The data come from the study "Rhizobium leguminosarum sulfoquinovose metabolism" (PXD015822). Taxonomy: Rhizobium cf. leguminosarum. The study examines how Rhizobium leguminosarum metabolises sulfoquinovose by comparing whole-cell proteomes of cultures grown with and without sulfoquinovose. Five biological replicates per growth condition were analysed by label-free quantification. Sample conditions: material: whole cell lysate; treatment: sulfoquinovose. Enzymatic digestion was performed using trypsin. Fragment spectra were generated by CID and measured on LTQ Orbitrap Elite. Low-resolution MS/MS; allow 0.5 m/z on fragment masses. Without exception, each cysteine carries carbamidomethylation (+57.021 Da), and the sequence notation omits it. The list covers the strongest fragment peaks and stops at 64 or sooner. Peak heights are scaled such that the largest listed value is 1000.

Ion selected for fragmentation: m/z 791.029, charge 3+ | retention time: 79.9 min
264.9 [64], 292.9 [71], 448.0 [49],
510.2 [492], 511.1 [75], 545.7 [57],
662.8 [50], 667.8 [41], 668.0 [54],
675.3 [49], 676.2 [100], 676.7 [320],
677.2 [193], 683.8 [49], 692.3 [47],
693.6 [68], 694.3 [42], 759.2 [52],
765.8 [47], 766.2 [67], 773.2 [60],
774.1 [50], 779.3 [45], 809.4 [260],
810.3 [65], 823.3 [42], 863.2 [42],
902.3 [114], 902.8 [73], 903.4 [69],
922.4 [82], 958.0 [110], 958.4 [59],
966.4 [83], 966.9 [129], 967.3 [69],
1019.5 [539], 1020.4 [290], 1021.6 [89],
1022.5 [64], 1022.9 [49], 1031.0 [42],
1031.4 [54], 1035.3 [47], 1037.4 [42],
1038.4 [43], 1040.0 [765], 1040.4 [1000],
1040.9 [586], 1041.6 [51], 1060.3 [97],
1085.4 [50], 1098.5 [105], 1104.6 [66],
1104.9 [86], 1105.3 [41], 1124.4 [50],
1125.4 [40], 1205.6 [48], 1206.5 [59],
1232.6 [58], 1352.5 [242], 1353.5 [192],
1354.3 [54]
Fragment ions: y7 = 809.4, y8 = 922.4, y9 = 1019.5, y9²⁺ = 510.2, y11 = 1205.6, y14²⁺ = 765.8, y16²⁺ = 902.3, y17²⁺ = 966.9, y18²⁺ = 1040.4, b8 = 1035.3, b11 = 1352.5, b11²⁺ = 676.7, b6-H2O = 823.3, b11-H2O²⁺ = 667.8, y19²⁺ or b19-NH3²⁺ = 1104.9, y7 isotope = 810.3, y9 isotope = 1020.4, b11 isotope = 1353.5
Proposed peptide: YEFQCLHGMGEPLYDEVVGK
Estimated confidence: 99%
Share of listed intensity explained: 49%; Bond coverage: 9 of 19; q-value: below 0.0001; Observed mass: 2370.065 Da